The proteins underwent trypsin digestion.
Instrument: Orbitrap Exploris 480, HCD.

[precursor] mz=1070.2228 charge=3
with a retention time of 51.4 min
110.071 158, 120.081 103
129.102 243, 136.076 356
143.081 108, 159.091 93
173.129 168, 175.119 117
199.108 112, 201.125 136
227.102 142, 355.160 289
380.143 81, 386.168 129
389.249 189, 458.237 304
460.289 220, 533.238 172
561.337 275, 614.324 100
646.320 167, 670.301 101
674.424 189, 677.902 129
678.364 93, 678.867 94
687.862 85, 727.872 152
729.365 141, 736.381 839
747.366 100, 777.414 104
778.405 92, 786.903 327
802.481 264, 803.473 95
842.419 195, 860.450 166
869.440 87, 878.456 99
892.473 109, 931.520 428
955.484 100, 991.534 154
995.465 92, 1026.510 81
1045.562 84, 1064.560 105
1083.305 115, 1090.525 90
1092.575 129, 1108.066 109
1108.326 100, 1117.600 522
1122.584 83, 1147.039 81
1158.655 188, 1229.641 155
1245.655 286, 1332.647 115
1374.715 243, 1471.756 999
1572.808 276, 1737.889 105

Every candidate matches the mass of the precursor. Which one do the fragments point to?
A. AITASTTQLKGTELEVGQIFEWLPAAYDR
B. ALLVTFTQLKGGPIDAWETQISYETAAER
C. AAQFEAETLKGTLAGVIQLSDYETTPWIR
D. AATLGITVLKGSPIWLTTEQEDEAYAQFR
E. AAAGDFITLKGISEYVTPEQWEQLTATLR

E.

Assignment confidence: confident
Peak assignments: 120.08 imm F | 136.08 imm Y | 143.08 b2 | 159.09 imm W | 173.13 int IS-CO | 175.12 y1 | 199.11 int TP | 201.13 int IS | 227.10 int PE | 355.16 int PEQ | 380.14 int SEY | 386.17 b5 | 389.25 y3 | 460.29 y4 | 533.24 b6 | 561.34 y5 | 614.32 y10-H2O++ | 646.32 b7 | 674.42 y6 | 678.87 b14-H2O++ | 687.86 b14++ | 727.87 y12-NH3++ | 729.37 b8-H2O | 736.38 y12++ | 747.37 b8 | 778.41 y13-NH3++ | 786.90 y13++ | 802.48 y7 | 860.45 b9 | 931.52 y8 | 1045.56 b11 | 1064.56 parent-NH3+++ | 1117.60 y9 | 1158.66 b12 | 1245.66 y10 | 1374.72 b14 | 1471.76 y12 | 1572.81 y13 | 1737.89 b17